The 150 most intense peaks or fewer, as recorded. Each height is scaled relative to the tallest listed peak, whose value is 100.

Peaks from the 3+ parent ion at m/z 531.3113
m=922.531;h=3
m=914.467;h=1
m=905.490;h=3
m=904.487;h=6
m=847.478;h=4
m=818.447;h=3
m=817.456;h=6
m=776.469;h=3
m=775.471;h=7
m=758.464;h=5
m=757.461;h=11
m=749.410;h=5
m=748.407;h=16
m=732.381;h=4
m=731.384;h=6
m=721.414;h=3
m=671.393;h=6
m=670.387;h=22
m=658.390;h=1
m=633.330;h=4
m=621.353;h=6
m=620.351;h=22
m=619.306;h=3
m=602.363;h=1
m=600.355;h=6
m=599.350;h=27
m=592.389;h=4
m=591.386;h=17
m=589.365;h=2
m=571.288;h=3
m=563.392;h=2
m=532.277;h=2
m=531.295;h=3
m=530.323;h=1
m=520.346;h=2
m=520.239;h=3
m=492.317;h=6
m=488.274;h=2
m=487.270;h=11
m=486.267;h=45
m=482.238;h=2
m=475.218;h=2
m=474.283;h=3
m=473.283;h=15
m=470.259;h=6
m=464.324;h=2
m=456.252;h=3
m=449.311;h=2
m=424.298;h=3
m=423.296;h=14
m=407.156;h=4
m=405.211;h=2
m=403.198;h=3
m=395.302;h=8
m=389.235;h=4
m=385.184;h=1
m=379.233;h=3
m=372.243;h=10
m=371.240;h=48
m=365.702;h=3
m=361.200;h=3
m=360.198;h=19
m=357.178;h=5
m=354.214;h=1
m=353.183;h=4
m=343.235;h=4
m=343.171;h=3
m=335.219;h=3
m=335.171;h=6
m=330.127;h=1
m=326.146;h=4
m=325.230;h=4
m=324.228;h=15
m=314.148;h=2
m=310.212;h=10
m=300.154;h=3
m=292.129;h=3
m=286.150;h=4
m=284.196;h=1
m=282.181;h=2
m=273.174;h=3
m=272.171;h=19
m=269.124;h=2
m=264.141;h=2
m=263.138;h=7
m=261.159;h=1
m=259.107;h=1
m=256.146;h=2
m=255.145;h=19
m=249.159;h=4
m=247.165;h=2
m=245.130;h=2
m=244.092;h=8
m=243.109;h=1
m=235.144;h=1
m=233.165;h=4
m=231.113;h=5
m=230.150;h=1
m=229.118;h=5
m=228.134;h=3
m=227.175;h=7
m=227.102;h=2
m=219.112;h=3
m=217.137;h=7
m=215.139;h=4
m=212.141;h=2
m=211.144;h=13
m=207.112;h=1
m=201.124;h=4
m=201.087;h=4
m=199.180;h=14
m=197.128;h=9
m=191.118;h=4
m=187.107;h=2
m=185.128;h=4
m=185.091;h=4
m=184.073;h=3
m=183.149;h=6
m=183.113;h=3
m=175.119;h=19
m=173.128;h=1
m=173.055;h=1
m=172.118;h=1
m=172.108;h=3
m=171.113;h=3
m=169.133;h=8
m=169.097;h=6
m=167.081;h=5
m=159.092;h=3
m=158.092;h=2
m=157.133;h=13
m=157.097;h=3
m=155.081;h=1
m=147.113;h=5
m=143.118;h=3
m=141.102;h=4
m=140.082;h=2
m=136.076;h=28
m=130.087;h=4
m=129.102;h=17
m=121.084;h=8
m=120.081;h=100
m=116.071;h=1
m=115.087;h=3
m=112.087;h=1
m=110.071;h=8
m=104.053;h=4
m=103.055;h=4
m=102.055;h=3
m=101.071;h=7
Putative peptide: VPLLPAPSFAIDVPR
Estimated confidence: very strong
Lower-ranked matches: none
Elemental formula: C76H122N18O19
Precursor mass error: -0.8 ppm
Residues whose order the peaks leave open: V1-P2
Annotation: y1 (175.119) | y2 (272.171) | y3 (371.240) | y4 (486.267) | y5 (599.350) | y6 (670.387) | y7 (817.456) | y8 (904.487) | b2 (197.128) | b3 (310.212) | b4 (423.296) | b5 (520.346) | b6 (591.386) | b8 (775.471) | b9 (922.531) | y1-NH3 (158.092) | y2-NH3 (255.145) | y3-NH3 (354.214) | b8-H2O (757.461) | a2 (169.133) | a4 (395.302) | a6 (563.392) | int. PA-CO (141.102) | int. PS-CO (157.097) | int. AI-CO (157.133) | int. PS-H2O (167.081) | int. PA (169.097) | int. PL-CO (183.149) | int. PS (185.091) | int. AI (185.128) | int. FA-CO (191.118) | int. LL-CO (199.180) | int. ID-CO (201.124) | int. PL (211.144) | int. FA (219.112) | int. LL (227.175) | int. ID (229.118) | int. LPA (282.181) | int. AID (300.154) | int. PLL (324.228) | int. PAPS (353.183) | int. LPAP (379.233) | int. APSF (403.198) | int. PLLPA (492.317) | int. PAPSFA (571.288) | R-NH3 immonium (112.087) | F immonium (120.081) | F immonium iso1 (121.084) | y2-NH3 iso1 (256.146) | y2 iso1 (273.174) | int. PLL iso1 (325.230) | y3 iso1 (372.243) | b4 iso1 (424.298) | y4 iso1 (487.270) | y4 iso2 (488.274) | b6 iso1 (592.389) | y5 iso1 (600.355) | y6 iso1 (671.393) | b8-H2O iso1 (758.464) | b8 iso1 (776.469) | y8 iso1 (905.490)

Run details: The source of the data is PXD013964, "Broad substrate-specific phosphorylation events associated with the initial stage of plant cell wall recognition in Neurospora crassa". This sample is of Neurospora crassa origin. Experimental condition: strain: FGSC 2489; genotype: wild type; medium: Vogel's salts, pre-grown on 2% sucrose; treatment: glucomannodextrins; dose: 2 mM; time: 2 minute. Digestion of the proteins employed trypsin. Recorded on Q Exactive.